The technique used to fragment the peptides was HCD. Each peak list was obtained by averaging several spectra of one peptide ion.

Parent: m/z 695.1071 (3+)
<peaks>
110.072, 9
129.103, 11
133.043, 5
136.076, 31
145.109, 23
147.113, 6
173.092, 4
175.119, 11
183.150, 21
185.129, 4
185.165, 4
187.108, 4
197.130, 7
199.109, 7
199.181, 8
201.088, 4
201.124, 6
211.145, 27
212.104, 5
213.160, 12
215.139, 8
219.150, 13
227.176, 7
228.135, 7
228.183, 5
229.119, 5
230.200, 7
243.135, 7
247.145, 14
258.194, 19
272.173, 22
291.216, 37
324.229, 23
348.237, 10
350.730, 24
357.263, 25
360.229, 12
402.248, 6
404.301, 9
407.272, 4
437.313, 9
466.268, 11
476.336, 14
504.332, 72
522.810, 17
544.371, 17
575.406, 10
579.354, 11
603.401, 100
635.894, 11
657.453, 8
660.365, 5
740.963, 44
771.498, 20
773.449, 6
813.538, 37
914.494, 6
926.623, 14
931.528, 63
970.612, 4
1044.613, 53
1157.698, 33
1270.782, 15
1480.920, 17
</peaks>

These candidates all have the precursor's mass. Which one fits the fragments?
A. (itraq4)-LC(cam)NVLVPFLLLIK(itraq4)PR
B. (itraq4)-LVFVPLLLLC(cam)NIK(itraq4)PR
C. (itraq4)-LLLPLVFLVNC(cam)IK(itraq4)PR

Choice B ((itraq4)-LVFVPLLLLC(cam)NIK(itraq4)PR).

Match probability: 99%
What each peak is: immonium C(cam) at 133.043; tag ion at 145.109; y1+ at 175.119; internal PL-CO at 183.150; internal VP at 197.130; internal LL-CO at 199.181; internal PL at 211.145; internal VF-CO at 219.150; internal LL at 227.176; internal NI at 228.135; a1+ at 230.200; internal VF at 247.145; b1+ at 258.194; y2+ at 272.173; internal PLL at 324.229; b2+ at 357.263; internal PLLL at 437.313; y6++ at 466.268; a3+ at 476.336; b3+ at 504.332; y7++ at 522.810; y3+ at 544.371; a4+ at 575.406; y8++ at 579.354; b4+ at 603.401; y9++ at 635.894; y4+ at 657.453; internal C(cam)NIK(itraq4) at 660.365; y11++ at 740.963; y5+ at 771.498; b6+ at 813.538; y6-NH3+ at 914.494; b7+ at 926.623; y6+ at 931.528; y7+ at 1044.613; y8+ at 1157.698; y9+ at 1270.782; y11+ at 1480.920